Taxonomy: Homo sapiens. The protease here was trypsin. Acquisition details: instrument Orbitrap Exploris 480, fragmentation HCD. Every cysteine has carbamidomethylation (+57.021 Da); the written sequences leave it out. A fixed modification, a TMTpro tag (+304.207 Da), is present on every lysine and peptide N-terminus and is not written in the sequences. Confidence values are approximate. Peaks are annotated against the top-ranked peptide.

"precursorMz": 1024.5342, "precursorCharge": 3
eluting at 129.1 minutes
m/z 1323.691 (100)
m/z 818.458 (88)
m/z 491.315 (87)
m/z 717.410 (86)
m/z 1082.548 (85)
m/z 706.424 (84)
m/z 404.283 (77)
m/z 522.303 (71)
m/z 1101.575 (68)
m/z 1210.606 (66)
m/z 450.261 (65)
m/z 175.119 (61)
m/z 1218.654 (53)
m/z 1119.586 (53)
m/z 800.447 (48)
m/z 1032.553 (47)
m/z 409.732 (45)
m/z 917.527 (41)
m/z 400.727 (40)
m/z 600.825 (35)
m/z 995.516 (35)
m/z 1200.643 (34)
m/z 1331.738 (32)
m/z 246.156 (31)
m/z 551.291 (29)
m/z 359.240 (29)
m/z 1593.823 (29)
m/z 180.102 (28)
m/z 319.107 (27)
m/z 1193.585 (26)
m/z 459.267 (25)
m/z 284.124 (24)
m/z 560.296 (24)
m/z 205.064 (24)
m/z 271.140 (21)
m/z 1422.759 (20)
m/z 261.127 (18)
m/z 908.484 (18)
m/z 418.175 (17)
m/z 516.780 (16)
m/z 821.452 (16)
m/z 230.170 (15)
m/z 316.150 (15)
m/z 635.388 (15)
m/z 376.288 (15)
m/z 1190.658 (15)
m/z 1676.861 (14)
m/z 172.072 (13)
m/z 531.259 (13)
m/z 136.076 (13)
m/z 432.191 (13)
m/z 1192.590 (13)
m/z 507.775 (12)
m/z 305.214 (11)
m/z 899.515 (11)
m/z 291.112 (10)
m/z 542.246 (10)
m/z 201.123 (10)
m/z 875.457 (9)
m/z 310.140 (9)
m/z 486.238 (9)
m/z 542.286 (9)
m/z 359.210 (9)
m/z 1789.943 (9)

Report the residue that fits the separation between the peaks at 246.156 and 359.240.
They sit 113.084 apart, and that matches leucine or isoleucine (L/I) (residue mass 113.084).

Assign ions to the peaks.
175.119: y1 +R | 246.156: y2 +A | 359.240: y3 +L | 522.303: y4 +Y | 635.388: y5 +I | 706.424: y6 +A | 821.452: y7 +D | 908.484: y8 +S | 995.516: y9 +S | 1082.548: y10 +S | 1210.606: y11 +Q | 1323.691: y12 +L | 1422.759: y13 +V | 1593.823: y15 +GN | 404.283: b1 +V | 491.315: b2 +S | 717.410: b4 +PE | 818.458: b5 +T | 917.527: b6 +V | 1032.553: b7 +D | 1119.586: b8 +S | 1218.654: b9 +V | 1331.738: b10 +I | 1192.590: y11-H2O | 1193.585: y11-NH3 | 1676.861: y16-CH4SO | 1789.943: y17-CH4SO | 800.447: b5-H2O | 899.515: b6-H2O | 1101.575: b8-H2O | 1200.643: b9-H2O | 376.288: a1 | 1190.658: a9 | 172.072: GN internal | 201.123: TV internal | 205.064: M(+15.99)G internal | 261.127: IM(+15.99) internal | 271.140: GNV internal | 316.150: TVD internal | 319.107: M(+15.99)GN internal | 418.175: M(+15.99)GNV internal | 432.191: IM(+15.99)GN internal | 542.246: PETVD internal | 136.076: immonium Y | 305.214: whole tag

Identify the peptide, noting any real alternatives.
* VSPETVDSVIM(+15.99)GNVLQSSSDAIYLAR	0.99

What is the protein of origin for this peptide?
3-ketoacyl-CoA thiolase, mitochondrial (ACAA2, P42765), residues 46 to 71.

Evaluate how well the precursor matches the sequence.
From the calculated m/z, 1024.5345, an error of -0.3 ppm follows.